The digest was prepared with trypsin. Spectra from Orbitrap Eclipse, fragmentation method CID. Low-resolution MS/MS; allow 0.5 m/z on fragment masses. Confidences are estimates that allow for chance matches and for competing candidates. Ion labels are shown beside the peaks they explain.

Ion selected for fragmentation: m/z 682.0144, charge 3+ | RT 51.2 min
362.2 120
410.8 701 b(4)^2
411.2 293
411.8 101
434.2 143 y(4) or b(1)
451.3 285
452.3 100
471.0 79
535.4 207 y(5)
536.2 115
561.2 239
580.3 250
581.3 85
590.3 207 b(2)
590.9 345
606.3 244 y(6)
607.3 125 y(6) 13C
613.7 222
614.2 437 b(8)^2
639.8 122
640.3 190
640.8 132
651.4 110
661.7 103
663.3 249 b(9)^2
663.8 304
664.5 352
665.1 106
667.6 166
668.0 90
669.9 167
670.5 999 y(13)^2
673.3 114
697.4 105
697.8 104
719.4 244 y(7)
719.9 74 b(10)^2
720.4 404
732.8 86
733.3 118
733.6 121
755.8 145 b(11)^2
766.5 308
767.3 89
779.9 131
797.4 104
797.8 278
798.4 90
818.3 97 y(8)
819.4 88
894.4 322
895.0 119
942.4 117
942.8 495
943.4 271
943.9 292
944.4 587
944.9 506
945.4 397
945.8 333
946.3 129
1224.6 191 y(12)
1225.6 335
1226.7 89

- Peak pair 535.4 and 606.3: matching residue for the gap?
  Spacing 70.9 -> alanine (A), residue mass 71.0.

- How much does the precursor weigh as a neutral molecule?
  It is 2043.021 Da, since (m/z − 1.00728) × 3 gives that value.

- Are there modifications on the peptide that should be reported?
  Yes, it has a TMTpro tag on the N-terminus.

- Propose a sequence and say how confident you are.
  [+304.2071]-ERDDGGYEVLATGTTR
Confidence in the match: firm
Alternative assignments: none

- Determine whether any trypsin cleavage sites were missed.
  1 found, after R2.